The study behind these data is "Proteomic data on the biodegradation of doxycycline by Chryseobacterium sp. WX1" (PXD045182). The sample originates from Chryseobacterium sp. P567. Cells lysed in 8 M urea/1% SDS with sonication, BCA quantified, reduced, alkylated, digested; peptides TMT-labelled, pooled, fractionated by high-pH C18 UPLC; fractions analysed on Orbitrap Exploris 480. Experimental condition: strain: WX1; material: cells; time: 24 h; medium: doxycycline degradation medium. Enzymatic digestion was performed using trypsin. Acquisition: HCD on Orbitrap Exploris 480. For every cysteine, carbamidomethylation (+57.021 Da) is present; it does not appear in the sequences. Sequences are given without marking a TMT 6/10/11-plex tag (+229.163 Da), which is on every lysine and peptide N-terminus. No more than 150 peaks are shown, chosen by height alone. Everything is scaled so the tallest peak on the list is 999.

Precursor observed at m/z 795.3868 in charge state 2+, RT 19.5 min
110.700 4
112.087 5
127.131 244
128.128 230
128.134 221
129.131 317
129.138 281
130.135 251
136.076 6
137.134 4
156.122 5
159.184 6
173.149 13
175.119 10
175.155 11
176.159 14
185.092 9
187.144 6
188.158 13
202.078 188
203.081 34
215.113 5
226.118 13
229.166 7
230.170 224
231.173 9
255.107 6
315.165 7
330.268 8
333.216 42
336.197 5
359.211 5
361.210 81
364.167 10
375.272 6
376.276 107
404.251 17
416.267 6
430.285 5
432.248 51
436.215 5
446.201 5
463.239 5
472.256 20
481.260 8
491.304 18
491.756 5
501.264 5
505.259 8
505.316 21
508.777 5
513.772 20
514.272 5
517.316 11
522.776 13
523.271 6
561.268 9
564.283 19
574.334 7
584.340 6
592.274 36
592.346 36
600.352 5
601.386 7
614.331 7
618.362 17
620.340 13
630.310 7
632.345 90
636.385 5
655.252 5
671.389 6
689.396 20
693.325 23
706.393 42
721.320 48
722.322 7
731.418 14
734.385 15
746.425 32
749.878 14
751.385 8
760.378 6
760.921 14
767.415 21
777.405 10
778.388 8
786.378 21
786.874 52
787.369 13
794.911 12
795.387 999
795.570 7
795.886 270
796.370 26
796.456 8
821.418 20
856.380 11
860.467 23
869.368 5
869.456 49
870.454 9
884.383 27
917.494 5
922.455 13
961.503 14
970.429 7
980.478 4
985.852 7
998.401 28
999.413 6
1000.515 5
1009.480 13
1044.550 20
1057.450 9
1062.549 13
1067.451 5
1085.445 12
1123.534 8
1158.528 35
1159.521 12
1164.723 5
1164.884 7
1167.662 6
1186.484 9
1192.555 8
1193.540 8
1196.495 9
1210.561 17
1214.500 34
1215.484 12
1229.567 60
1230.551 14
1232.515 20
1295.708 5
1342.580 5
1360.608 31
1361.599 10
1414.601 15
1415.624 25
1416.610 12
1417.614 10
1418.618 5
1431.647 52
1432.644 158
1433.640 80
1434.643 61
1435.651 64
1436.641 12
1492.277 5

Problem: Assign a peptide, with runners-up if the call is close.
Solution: MACEYNSEK
ID confidence: 99%
Alternatives: nothing close

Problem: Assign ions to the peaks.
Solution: 127.13: tag reporter | 128.13: tag reporter | 128.13: tag reporter | 129.13: tag reporter | 129.14: tag reporter | 130.14: tag reporter | 136.08: imm. Y | 230.17: tag ion | 231.17: tag ion iso1 | 333.22: a1 | 361.21: b1 | 376.28: y1 | 404.25: a2 | 432.25: b2 | 505.32: y2 | 564.28: a3 | 574.33: y3-H2O | 592.27: b3 | 592.35: y3 | 693.33: a4 | 706.39: y4 | 721.32: b4 | 722.32: b4 iso1 | 786.38: precursor-H2O^2 | 786.87: precursor-NH3^2 | 787.37: precursor-NH3^2 iso1 | 795.39: precursor^2 | 795.89: precursor^2 iso1 | 869.46: y5 | 870.45: y5 iso1 | 884.38: b5 | 1067.45: b7-H2O | 1158.53: y7 | 1159.52: y7 iso1 | 1196.50: b8-H2O | 1214.50: b8 | 1229.57: y8

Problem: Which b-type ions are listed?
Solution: b1, b2, b3, b4, b5 and b8.